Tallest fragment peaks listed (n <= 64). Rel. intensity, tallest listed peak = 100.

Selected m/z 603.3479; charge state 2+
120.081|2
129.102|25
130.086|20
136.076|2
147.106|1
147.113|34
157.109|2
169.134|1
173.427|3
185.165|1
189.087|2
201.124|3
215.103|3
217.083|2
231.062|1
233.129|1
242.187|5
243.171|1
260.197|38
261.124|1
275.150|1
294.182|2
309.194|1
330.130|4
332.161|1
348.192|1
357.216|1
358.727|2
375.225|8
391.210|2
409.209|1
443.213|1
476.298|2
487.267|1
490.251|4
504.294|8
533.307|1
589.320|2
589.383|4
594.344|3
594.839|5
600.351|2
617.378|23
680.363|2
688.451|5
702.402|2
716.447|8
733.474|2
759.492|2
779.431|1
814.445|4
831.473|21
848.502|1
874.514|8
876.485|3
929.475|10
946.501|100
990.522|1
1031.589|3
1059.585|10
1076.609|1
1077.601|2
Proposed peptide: RYALLVDDLK (99%)
Modified residues: none
Chemical formula: C55H92N14O16
Monoisotopic mass: 1204.6816 Da
Matched intensity: 88%
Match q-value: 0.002
Termini: one end was not made by the enzyme
Order taken from the database: R1-A3
Peak annotations: b8 946.501; y2 260.197; y1 147.113; y1-H2O 129.102; b5 617.378; b7 831.473; y1-NH3 130.086; b9 1059.585; b8-NH3 929.475; y3 375.225; b4 504.294; b6 716.447; a6 688.451; y2-H2O 242.187; prec-NH3²⁺ 594.839; y4 490.251; int VDD 330.130; a5 589.383; b7-NH3 814.445; a9 1031.589; int VD 215.103; prec-H2O²⁺ 594.344; b3 391.210; b5-NH3 600.351; b6²⁺ 358.727; a4 476.298; y5 589.320; y6 702.402; Y immonium 136.076; b4-NH3 487.267; int DD 231.062; y3-H2O 357.216; int YAL 348.192; int LVDD 443.213; y2-NH3 243.171; b5²⁺ 309.194

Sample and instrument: Cleaved with trypsin. These are HCD spectra acquired on Orbitrap Fusion.